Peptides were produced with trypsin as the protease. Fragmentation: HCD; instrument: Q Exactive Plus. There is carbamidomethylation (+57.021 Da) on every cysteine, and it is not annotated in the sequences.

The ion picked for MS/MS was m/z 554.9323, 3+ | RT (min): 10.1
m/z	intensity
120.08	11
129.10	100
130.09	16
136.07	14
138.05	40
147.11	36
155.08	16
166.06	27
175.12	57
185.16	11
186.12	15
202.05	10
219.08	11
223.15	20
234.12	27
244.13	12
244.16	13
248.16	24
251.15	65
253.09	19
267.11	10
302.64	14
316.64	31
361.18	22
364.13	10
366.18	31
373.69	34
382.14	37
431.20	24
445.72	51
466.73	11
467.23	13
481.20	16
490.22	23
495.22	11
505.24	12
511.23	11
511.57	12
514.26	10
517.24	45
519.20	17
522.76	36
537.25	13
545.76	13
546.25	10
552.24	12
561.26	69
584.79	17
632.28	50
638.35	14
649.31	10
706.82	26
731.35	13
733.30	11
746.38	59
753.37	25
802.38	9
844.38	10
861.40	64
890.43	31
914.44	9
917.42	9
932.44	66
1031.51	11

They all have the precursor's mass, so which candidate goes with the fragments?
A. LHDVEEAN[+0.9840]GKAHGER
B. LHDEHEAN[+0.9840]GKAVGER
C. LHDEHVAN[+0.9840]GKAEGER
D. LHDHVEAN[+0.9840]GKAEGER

Candidate C.

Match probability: 0.99
Interpreted peaks:
mz,ion
175.12,y1
186.12,int GK
223.15,a2
251.15,b2
253.09,int HD
267.11,int EH
316.64,b5^2
361.18,y3
364.13,int HDE-H2O
366.18,b3
373.69,y7^2
382.14,int HDE
431.20,y8^2
466.73,y9^2
467.23,a4
490.22,y4
495.22,b4
517.24,y14^3
519.20,int HDEH
561.26,y5
584.79,y11^2
632.28,b5
649.31,y12^2
706.82,y13^2
731.35,b6
746.38,y7
802.38,b7
844.38,y8-NH3
861.40,y8
914.44,y9-H2O
917.42,b8
932.44,y9
1031.51,y10